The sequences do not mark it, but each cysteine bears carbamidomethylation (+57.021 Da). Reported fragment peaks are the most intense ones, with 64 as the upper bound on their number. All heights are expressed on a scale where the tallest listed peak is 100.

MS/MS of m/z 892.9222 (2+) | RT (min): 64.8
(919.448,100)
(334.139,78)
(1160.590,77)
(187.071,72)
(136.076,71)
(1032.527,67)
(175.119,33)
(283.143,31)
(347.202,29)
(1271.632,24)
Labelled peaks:
136.076,immonium Y
175.119,y1
187.071,b2
334.139,b3
347.202,y3
919.448,y8
1032.527,y9
1160.590,y10
1271.632,y11-NH3
Proposed peptide: GEFYQQLTNDLETAR (secure, 99%)
Modifications: none; Formula: C77H117N21O28; Precursor mass error: -4.4 ppm; Explained intensity: 95%; Cleavages seen: 7 of 14; Source protein: 2-amino-3-ketobutyrate coenzyme A ligase (kbl, P0AB78); Species: Escherichia coli; Observed mass: 1783.830 Da

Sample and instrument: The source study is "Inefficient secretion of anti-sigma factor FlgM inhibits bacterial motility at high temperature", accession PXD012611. The sample comes from Escherichia coli. Conditions of this sample: run type: fraction series; material: cells; pool: peptides of all growth temperatures (37°C and 42°C); extract: high pH reversed-phase peptide fraction. The proteins had been digested by trypsin. Acquisition instrument: Q Exactive.